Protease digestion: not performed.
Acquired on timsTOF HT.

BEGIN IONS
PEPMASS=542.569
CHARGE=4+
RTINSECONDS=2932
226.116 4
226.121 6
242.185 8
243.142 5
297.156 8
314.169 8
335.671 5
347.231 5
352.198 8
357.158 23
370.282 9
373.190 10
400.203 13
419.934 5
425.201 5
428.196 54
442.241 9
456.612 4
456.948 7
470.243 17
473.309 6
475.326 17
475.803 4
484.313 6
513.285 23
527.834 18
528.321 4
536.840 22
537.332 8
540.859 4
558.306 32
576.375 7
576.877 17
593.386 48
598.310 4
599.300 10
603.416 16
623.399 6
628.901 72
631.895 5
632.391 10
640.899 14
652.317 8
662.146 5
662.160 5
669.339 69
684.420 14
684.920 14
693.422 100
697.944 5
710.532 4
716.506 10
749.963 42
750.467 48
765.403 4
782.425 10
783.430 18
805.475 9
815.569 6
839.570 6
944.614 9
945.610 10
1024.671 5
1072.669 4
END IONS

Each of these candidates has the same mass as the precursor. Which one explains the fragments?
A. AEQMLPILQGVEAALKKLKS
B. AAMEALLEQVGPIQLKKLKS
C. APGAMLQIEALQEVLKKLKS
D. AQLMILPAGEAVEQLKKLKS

Candidate C.

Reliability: 99%
Ion assignments: 226.121 [b3], 242.185 [int. LK], 297.156 [b4], 314.169 [int. IEA], 347.231 [y3], 357.158 [int. PGAM], 370.282 [int. LKK], 373.190 [int. MLQ], 400.203 [a5], 428.196 [b5], 470.243 [int. PGAML], 475.326 [y4], 527.834 [y9-H2O^2], 528.321 [y9-NH3^2], 536.840 [y9^2], 593.386 [y10^2], 603.416 [y5], 628.901 [y11^2], 652.317 [b7-NH3], 669.339 [b7], 684.420 [y12-H2O^2], 684.920 [y12-NH3^2], 693.422 [y12^2], 716.506 [y6], 749.963 [y13^2], 750.467 [y13^2 iso1], 765.403 [b8-NH3], 782.425 [b8], 805.475 [y14-NH3^2], 815.569 [y7], 944.614 [y8], 945.610 [y8 iso1], 1072.669 [y9]